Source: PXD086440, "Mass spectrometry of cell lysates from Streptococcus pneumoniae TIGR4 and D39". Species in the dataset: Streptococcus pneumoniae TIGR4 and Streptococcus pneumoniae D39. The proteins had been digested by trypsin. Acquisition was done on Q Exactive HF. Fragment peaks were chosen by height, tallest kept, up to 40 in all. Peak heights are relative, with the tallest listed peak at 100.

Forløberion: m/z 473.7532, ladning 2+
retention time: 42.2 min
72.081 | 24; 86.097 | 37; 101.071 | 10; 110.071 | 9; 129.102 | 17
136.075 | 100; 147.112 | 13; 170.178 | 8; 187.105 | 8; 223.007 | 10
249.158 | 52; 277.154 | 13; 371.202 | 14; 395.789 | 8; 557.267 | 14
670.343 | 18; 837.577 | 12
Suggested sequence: YLLADHSK
Reliability: almost certain
Modifications: none
Calculated mass: 945.4920 Da
Error: -0.1 ppm
Matched intensity: 78%
Bonds covered: 4 of 7
Measured neutral mass: 945.492 Da
Peak identities:
72.081 | 24 ?; 86.097 | 37 imm. L/I; 101.071 | 10 ?; 110.071 | 9 imm. H; 129.102 | 17 y1-18
136.075 | 100 imm. Y; 147.112 | 13 y1; 170.178 | 8 ?; 187.105 | 8 ?; 223.007 | 10 ?
249.158 | 52 a2; 277.154 | 13 b2; 371.202 | 14 y3; 395.789 | 8 ?; 557.267 | 14 y5
670.343 | 18 y6; 837.577 | 12 ?